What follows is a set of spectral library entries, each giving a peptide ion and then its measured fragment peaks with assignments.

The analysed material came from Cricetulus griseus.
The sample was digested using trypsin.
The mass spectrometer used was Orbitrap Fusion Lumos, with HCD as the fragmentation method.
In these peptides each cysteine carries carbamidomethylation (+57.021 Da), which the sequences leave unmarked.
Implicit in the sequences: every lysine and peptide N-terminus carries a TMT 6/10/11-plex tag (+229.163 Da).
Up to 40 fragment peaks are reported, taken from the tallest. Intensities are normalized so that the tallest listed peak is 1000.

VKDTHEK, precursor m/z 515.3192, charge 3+
147.245 -- 79
147.255 -- 127
147.265 -- 213
147.274 -- 229
147.284 -- 139
147.293 -- 74
155.126 -- 121
178.260 -- 448
230.170 -- 1000 cleaved tag
248.181 -- 327
301.244 -- 76 a1
329.239 -- 82 b1
365.274 -- 115
376.277 -- 370 y1
380.243 -- 153
401.266 -- 559 b3++
487.309 -- 95 y2-H2O
505.319 -- 300 y2
509.315 -- 73 p-H2O+++
584.841 -- 138 b6++
593.846 -- 74
608.359 -- 106 y6++
635.713 -- 102
642.378 -- 166 y3
644.399 -- 74
647.407 -- 95
657.893 -- 98
685.406 -- 94
693.412 -- 271
693.914 -- 362
694.415 -- 386
694.917 -- 423
695.416 -- 656
743.426 -- 274 y4
801.525 -- 134 b3
1227.696 -- 96
1229.697 -- 150
1231.693 -- 117
1233.711 -- 98
1235.705 -- 193
Conf.: 0.99

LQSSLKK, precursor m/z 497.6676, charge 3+
173.150 -- 57
175.119 -- 55
178.263 -- 76
186.153 -- 54
188.160 -- 66
230.170 -- 988 cleaved tag
248.181 -- 201
315.260 -- 186 a1
343.255 -- 269 b1
376.276 -- 216 y1
467.328 -- 65 y4++
471.313 -- 132 b2
510.845 -- 140 y5++
520.330 -- 67
566.361 -- 71 y6-NH3++
567.369 -- 135
574.874 -- 337 y6++
631.416 -- 269
645.377 -- 70 b4
651.370 -- 106
658.925 -- 72
659.928 -- 101
666.935 -- 412
667.436 -- 783
668.939 -- 1000
758.461 -- 61 b5
835.491 -- 83
836.494 -- 128
839.500 -- 199
866.564 -- 57
977.600 -- 54
994.623 -- 52
1020.683 -- 71 y5
1107.707 -- 60
1164.730 -- 55
1174.736 -- 175
1176.739 -- 247
1178.737 -- 181
1180.755 -- 240
1182.749 -- 339
Conf.: 0.99

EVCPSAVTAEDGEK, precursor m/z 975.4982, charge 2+
174.651 -- 33
178.259 -- 1000
178.266 -- 162
230.170 -- 509 cleaved tag
248.181 -- 144
294.953 -- 49
331.218 -- 135 a1
351.082 -- 36
354.618 -- 33
359.214 -- 302 b1
376.277 -- 146 y1
430.286 -- 117 a2
458.282 -- 156 b2
527.304 -- 71
562.341 -- 285 y3
590.318 -- 117 a3
592.548 -- 34
618.313 -- 169 b3
677.367 -- 52 y4
725.155 -- 34
774.400 -- 36 a5
802.397 -- 60 b5
807.414 -- 43
873.435 -- 96 b6
877.449 -- 42 y6
881.190 -- 47
947.275 -- 35
972.504 -- 77 b7
973.510 -- 79 b7 isotope
978.495 -- 104 y7
1028.131 -- 39
1077.561 -- 45 y8
1131.974 -- 35
1332.690 -- 56 y11
1333.690 -- 108
1389.663 -- 49
1462.220 -- 37
1533.297 -- 43
1575.382 -- 41
1796.871 -- 58
Conf.: 0.99